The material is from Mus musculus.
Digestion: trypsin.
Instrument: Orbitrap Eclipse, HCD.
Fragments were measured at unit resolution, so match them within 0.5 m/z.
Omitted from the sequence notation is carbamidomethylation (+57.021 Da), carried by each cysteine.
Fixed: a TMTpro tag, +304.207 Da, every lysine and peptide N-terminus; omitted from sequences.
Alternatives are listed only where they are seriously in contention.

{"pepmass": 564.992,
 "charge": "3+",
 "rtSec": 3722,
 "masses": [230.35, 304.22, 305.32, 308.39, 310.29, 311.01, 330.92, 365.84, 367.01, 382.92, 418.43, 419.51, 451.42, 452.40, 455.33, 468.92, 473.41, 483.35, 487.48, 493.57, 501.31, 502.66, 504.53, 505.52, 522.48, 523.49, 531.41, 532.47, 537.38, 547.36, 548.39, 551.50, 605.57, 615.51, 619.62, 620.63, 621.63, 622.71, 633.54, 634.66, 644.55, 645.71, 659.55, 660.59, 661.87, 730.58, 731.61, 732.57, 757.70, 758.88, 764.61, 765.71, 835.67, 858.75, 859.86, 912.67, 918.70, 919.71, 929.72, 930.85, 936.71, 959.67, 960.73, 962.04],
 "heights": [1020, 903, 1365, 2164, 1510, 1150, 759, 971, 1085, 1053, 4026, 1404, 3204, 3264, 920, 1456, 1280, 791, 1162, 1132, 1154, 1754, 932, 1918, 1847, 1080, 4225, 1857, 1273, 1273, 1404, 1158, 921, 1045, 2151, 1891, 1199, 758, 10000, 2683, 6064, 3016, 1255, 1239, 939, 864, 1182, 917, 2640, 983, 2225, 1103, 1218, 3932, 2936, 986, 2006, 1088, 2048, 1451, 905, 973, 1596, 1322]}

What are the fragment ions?
y2 +ER = 304.22 | y4 +NL = 531.41 | y5 +L = 644.55 | y6 +I = 757.70 | y7 +T = 858.75 | y8 +A = 929.72 | b1 +L = 418.43 | b2 +S = 505.52 | b3 +Q = 633.54 | b4 +M = 764.61 | b5 +A = 835.67 | b6 +T = 936.71 | b6++ = 468.92 | b2-H2O = 487.48 | b3-H2O = 615.51 | b6-H2O = 918.70 | a3 = 605.57 | b1 isotope = 419.51 | y4 isotope = 532.47 | b3 isotope = 634.66 | y5 isotope = 645.71 | y6 isotope = 758.88 | b4 isotope = 765.71 | b6-H2O isotope = 919.71 | y8 isotope = 930.85

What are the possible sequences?
- LSQMATILNLER (confidence 0.99)

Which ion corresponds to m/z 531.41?
The m/z 531.41 peak is y4, meaning the last 4 residues (NLER), charge 1+.

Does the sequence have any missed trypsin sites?
There are none.